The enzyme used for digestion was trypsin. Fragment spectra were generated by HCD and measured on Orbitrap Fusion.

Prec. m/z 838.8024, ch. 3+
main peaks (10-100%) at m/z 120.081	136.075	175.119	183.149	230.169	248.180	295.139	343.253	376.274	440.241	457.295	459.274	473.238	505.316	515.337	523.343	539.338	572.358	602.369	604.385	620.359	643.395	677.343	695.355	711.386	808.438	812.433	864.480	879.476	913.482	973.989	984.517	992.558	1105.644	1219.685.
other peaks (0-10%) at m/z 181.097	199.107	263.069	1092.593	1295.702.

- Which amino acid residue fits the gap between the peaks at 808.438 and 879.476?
  The distance between the peaks is 71.038, which fits the residue mass of alanine (A), 71.037.

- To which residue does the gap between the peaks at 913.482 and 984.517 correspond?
  For a gap of 71.035, the match is alanine (A), with residue mass 71.037.

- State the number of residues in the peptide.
  It contains 19 residues.

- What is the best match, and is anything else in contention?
  [+229.1629]-QYSSLALINPTIATTGDYK[+229.1629]
Confidence: very strong, 99%
Next best: none in contention

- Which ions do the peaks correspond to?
  136.075 -> immonium Y, 181.097 -> int PT-H2O, 199.107 -> int PT, 230.169 -> cleaved tag, 376.274 -> y1, 539.338 -> y2, 677.343 -> b4-H2O, 695.355 -> b4, 711.386 -> y4, 808.438 -> b5, 812.433 -> y5, 879.476 -> b6, 913.482 -> y6, 984.517 -> y7, 992.558 -> b7, 1105.644 -> b8, 1219.685 -> b9, 1295.702 -> y10